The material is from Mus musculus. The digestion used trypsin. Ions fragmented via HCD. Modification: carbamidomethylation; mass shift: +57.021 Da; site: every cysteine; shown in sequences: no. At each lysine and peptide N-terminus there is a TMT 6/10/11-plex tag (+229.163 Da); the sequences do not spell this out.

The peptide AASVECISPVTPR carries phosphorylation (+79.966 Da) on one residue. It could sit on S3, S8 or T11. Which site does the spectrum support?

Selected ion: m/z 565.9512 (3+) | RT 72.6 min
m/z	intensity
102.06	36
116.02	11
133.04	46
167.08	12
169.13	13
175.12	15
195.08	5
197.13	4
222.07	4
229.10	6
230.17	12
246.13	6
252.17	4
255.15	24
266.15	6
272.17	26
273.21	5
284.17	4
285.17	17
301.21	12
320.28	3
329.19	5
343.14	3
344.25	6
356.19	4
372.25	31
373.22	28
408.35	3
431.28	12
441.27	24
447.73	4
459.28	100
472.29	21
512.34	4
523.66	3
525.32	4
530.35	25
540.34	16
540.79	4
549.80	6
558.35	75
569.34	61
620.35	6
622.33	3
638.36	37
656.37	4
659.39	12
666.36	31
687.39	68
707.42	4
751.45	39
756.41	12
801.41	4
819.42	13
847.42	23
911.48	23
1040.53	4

When tested against y(3) at 373.22, y(4) at 472.29 and y(5) at 569.34, the placement at S8 holds and the placement at T11 does not. Evidence: b(3) at 459.28, b(4) at 558.35 and b(5) at 687.39. Fits S8. Does not fit S3. The modification is located at S8, i.e. AASVECIS[+79.9663]PVTPR.

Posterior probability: 99%
Matched peaks:
175.12  y(1) +R
272.17  y(2) +P
373.22  y(3) +T
472.29  y(4) +V
569.34  y(5) +P
285.17  y(5) 2+
301.21  b(1) +A
372.25  b(2) +A
459.28  b(3) +S
558.35  b(4) +V
687.39  b(5) +E
847.42  b(6) +C
255.15  y(2)-NH3
356.19  y(3)-NH3
638.36  y(6)-H3PO4
751.45  y(7)-H3PO4
911.48  y(8)-H3PO4
1040.53  y(9)-H3PO4
441.27  b(3)-H2O
540.34  b(4)-H2O
273.21  a(1)
344.25  a(2)
431.28  a(3)
530.35  a(4)
659.39  a(5)
819.42  a(6)
169.13  internal PV-CO
197.13  internal PV
102.06  E immonium
133.04  C(cam) immonium
230.17  tag ion